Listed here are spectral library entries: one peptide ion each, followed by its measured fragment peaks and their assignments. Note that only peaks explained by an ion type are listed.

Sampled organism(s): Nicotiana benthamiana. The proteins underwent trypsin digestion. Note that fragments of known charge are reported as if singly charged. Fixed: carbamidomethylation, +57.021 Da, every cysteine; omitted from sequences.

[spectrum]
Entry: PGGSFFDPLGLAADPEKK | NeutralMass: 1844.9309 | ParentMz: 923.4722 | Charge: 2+
peak 120.081 I=2 = imm. F
peak 129.102 I=7 = y1-H2O+
peak 147.113 I=2 = y1+
peak 155.081 I=2 = b2+
peak 212.103 I=4 = b3+
peak 227.102 I=2 = int(PE)
peak 271.140 I=1 = a4+
peak 275.207 I=8 = y2+
peak 281.124 I=3 = b4-H2O+
peak 299.135 I=6 = b4+
peak 355.197 I=5 = int(PEK)
peak 418.208 I=5 = a5+
peak 428.191 I=4 = b5-H2O+
peak 446.203 I=5 = b5+
peak 483.292 I=1 = y4-H2O+
peak 501.303 I=37 = y4+
peak 565.277 I=5 = a6+
peak 575.262 I=2 = b6-H2O+
peak 593.273 I=6 = b6+
peak 616.329 I=4 = y5+
peak 687.367 I=4 = y6+
peak 690.287 I=4 = b7-H2O+
peak 708.298 I=42 = b7+
peak 758.404 I=7 = y7+
peak 871.489 I=2 = y8+
peak 890.442 I=1 = a9+
peak 918.435 I=4 = b9+
peak 928.509 I=8 = y9+
peak 975.456 I=2 = b10+
peak 1041.594 I=2 = y10+
peak 1060.545 I=1 = a11+
peak 1088.540 I=5 = b11+
peak 1120.636 I=2 = y11-H2O+
peak 1138.645 I=53 = y11+
peak 1159.578 I=3 = b12+
peak 1230.614 I=2 = b13+
peak 1235.658 I=1 = y12-H2O+
peak 1253.672 I=14 = y12+
peak 1345.641 I=20 = b14+
peak 1400.741 I=10 = y13+
peak 1547.810 I=4 = y14+
peak 1571.736 I=2 = b16+
peak 1634.844 I=2 = y15+
peak 1691.863 I=3 = y16+
peak 1748.885 I=4 = y17+
peak 1845.935 I=100 = parent+
Chance of being right: 0.99